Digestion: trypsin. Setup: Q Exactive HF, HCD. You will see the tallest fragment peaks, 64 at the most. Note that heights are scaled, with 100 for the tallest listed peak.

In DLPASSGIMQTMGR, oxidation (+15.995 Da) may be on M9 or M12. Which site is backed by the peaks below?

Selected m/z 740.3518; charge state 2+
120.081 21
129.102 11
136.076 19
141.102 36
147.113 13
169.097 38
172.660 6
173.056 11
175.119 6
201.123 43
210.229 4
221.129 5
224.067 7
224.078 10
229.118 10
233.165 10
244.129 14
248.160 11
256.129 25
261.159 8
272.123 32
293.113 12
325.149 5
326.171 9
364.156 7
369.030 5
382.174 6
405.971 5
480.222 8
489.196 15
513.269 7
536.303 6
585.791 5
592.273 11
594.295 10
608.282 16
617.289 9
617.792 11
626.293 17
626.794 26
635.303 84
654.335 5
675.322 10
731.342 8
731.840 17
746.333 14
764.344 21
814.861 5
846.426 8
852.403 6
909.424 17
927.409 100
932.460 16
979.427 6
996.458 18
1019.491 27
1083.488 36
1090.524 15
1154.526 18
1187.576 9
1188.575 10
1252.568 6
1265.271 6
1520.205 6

It sits on M12: DLPASSGIMQTM[Oxidation]GR. It is M12, and not M9, that fits y4 at 480.222 and y5 at 608.282.

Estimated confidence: 0.99
Matched peaks:
| m/z | ion |
|---|---|
| 201.123 | a2 |
| 1083.488 | y10 |
| 1019.491 | y10-CH4SO |
| 626.794 | y12 2+ isotope |
| 256.129 | internal PAS |
| 1154.526 | y11 |
| 996.458 | y9 |
| 626.293 | y12 2+ |
| 731.840 | prec-NH3 2+ |
| 909.424 | y8 |
| 932.460 | y9-CH4SO |
| 608.282 | y5 |
| 1090.524 | y11-CH4SO |
| 617.792 | y12-H2O 2+ isotope |
| 594.295 | y12-CH4SO 2+ |
| 229.118 | b2 |
| 675.322 | y6-CH4SO |
| 1188.575 | y12-CH4SO isotope |
| 326.171 | b3 |
| 617.289 | y12-H2O 2+ |
| 1187.576 | y12-CH4SO |
| 731.342 | prec-H2O 2+ |
| 480.222 | y4 |
| 513.269 | internal PASSGI |
| 852.403 | y7 |
| 979.427 | y9-NH3 |
| 175.119 | y1 |